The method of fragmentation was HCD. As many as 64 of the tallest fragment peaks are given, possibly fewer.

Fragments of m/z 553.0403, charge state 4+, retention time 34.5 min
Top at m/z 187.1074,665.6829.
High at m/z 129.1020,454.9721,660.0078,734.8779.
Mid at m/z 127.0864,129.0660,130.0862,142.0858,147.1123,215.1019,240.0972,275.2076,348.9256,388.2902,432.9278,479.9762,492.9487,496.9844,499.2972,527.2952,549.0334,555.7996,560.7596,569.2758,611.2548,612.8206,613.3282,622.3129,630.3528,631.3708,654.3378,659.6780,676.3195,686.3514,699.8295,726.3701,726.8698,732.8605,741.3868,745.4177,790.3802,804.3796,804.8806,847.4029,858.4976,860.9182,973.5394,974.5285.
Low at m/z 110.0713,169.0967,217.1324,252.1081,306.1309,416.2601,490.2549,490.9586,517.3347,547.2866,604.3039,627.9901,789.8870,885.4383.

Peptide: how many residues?
Residue count: 18.

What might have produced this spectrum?
RAQKEQPFNHDINNELKK (confidence 99%)

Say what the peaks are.
129.10 [y1-H2O]; 734.88 [y12^2]; 741.39 [b6]; 973.54 [y8]; 147.11 [y1]; 612.82 [y10^2]; 631.37 [y5]; 275.21 [y2]; 555.80 [y9^2]; 745.42 [y6]; 388.29 [y3]; 130.09 [y1-NH3]; 858.50 [y7]; 686.35 [y11^2]; 726.87 [y12-NH3^2 M+1]; 726.37 [y12-NH3^2]; 611.25 [int(PFNHD)]; 676.32 [b11^2]; 732.86 [b12^2]; 604.30 [y10-NH3^2]; 547.29 [y9-NH3^2]; 110.07 [imm. H]; 490.25 [y12^3]; 517.33 [y4]; 789.89 [b13^2]

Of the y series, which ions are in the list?
y1, y2, y3, y4, y5, y6, y7, y8, y9, y10, y11 and y12.

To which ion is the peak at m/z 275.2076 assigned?
That's y2 at m/z 275.2076, in other words the last 2 residues (KK), charge 1+.